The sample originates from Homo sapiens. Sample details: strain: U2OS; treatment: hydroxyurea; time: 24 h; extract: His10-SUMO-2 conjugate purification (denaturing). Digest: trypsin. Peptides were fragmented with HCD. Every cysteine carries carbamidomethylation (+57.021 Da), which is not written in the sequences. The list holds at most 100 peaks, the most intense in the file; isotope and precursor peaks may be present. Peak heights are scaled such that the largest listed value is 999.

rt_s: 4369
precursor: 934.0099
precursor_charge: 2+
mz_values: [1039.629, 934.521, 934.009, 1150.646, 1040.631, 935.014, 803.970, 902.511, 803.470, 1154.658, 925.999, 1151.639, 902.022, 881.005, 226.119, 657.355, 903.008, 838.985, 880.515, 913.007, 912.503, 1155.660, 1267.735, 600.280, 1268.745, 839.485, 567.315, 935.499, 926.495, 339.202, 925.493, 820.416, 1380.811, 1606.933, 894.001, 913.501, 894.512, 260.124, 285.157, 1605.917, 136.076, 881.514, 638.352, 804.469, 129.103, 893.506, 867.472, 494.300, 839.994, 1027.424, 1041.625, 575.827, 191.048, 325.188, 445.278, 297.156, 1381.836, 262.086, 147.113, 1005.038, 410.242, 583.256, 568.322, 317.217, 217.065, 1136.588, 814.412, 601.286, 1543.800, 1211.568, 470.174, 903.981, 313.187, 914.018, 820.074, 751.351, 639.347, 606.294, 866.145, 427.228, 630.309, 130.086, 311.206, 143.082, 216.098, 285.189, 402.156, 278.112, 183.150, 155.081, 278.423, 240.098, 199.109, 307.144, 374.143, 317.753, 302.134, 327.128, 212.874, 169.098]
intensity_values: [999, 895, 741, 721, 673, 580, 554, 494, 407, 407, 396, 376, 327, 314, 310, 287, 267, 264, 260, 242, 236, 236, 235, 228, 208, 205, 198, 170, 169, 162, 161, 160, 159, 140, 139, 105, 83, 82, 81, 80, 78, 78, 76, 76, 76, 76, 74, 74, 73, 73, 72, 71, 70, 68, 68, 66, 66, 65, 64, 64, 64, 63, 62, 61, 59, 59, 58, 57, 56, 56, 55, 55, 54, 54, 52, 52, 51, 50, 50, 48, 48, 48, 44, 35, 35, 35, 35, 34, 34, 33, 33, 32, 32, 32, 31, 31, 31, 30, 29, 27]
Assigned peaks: y1 at 147.113 | y3 at 317.217 | y4 at 445.278 | y9 at 1039.629 | y10 at 1154.658 | y11 at 1267.735 | y12 at 1380.811 | y14 at 1605.917 | y14++ at 803.470 | y15++ at 838.985 | b1 at 191.048 | b2 at 262.086 | b5 at 600.280 | y1-H2O at 129.103 | y1-NH3 at 130.086 | b4-NH3 at 470.174 | b5-NH3 at 583.256 | b11-H2O++ at 638.352 | parent-NH3++ at 925.493 | parent++ at 934.009 | internal APQ at 297.156 | internal PQL at 339.202 | internal APQL at 410.242 | internal PQLID at 567.315 | internal PQLID 13C at 568.322 | b5 13C at 601.286 | y14++ 13C at 803.970 | y14++ 13C2 at 804.469 | y15++ 13C at 839.485 | y15++ 13C2 at 839.994 | y9 13C at 1040.631 | y9 13C2 at 1041.625 | y10 13C at 1155.660 | y11 13C at 1268.745 | y14 13C at 1606.933
Proposed peptides: {"(carb)-M(ox)APQLIDPVRLEQGIK": 0.99}
Chemical formula: C81H139N23O25S
Share of listed intensity explained: 45%
Backbone bonds with an ion: 9 of 15
Protein match: Zinc finger and BTB domain-containing protein 2 (ZBTB2, Q8N680)
Position in protein: 85-100
Taxon: Homo sapiens
Precursor neutral mass: 1866.005 Da
Order taken from the database: P3-Q4, P8-E12, G14-I15